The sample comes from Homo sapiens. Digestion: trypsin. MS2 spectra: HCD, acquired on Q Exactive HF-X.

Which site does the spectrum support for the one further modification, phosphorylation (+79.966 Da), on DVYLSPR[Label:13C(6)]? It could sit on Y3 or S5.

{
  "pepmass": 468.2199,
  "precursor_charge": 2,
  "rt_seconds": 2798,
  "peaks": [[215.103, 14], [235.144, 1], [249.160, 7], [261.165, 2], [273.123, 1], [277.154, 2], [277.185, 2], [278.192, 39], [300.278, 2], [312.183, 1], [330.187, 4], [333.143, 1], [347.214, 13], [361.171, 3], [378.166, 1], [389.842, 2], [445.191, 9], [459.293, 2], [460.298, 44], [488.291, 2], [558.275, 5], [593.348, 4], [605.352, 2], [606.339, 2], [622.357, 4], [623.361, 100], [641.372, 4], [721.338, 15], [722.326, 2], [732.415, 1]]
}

Modification site S5, peptide DVYLS[Phospho]PR[Label:13C(6)]. For b3 at 378.166, y3 at 445.191 and y4 at 558.275, S5 gives a match and placement on Y3 gives none.

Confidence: secure
Interpreted peaks: 215.103 b2, 249.160 YL-CO internal, 261.165 y2-NH3, 277.154 YL internal, 278.192 y2, 312.183 y5-H3PO4²⁺, 347.214 y3-H3PO4, 361.171 y5²⁺, 378.166 b3, 445.191 y3, 460.298 y4-H3PO4, 558.275 y4, 623.361 y5-H3PO4, 721.338 y5